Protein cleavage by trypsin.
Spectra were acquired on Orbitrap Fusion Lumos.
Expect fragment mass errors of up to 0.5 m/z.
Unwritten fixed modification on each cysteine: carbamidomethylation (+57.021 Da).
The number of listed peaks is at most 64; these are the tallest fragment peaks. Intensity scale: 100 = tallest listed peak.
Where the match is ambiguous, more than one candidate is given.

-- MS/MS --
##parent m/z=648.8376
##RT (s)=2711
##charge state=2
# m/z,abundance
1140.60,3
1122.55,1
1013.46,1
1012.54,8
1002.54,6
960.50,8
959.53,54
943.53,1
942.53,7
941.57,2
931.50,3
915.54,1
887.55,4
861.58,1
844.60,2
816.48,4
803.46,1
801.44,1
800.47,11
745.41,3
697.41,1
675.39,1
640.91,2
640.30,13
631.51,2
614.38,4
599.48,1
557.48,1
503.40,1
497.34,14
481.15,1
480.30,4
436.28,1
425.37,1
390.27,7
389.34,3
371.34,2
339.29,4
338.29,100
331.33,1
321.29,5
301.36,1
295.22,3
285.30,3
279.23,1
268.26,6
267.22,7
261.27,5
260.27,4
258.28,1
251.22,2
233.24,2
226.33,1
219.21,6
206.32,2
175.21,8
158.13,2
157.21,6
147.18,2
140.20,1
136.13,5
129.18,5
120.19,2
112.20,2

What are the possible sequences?
RKPDSLFDYR
Est. probability: 0.99

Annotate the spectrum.
175.21: y1, 338.29: y2, 800.47: y6, 1012.54: y8, 1140.60: y9, 285.30: b2, 497.34: b4, 959.53: b8, 157.21: y1-H2O, 321.29: y2-NH3, 267.22: b2-H2O, 480.30: b4-NH3, 942.53: b8-NH3, 129.18: a1, 816.48: a7, 931.50: a8, 136.13: imm(Y), 481.15: b4-NH3 isotope, 801.44: y6 isotope, 943.53: b8-NH3 isotope, 960.50: b8 isotope, 1013.46: y8 isotope

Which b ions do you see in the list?
b2, b4 and b8.

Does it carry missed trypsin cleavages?
1, C-terminal to R1.

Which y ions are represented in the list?
y1, y2, y6, y8 and y9.